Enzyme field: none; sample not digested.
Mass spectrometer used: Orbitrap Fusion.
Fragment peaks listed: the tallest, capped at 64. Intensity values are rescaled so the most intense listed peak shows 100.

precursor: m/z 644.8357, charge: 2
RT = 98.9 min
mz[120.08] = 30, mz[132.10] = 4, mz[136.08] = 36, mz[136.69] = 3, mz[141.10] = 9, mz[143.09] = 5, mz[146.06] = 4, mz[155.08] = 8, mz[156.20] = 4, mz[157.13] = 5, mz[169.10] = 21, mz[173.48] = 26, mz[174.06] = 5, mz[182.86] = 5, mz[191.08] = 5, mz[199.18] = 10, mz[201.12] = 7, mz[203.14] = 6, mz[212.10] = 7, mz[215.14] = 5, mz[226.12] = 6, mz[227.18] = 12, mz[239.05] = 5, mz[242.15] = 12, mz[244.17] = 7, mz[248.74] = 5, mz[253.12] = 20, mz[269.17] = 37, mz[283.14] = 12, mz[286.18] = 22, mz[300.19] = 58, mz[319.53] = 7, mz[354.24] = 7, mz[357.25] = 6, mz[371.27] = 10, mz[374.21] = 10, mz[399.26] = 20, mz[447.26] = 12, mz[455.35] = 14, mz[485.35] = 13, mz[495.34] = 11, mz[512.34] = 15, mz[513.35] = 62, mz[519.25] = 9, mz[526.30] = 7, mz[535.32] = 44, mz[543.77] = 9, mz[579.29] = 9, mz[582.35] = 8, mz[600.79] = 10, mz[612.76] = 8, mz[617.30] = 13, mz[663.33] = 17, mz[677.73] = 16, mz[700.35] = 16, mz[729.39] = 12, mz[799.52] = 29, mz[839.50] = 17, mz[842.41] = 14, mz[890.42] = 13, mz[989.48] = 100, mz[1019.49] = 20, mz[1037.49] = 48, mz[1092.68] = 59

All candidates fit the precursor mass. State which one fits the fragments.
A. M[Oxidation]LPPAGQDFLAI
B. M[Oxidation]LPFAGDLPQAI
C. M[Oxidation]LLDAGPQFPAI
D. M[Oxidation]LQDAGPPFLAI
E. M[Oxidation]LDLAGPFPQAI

(C)
Series b and y, matched ions: 2 for A, 2 for B, 9 for C, 2 for D and 4 for E.

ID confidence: firm
Matched peaks:
ion	m/z
y1+	132.10
y2+	203.14
y3+	300.19
y4+	447.26
y7+	729.39
b3+	374.21
b6+	617.30
b8+	842.41
b9+	989.48
int. AGP	226.12
int. GPQ	283.14
immonium F	120.08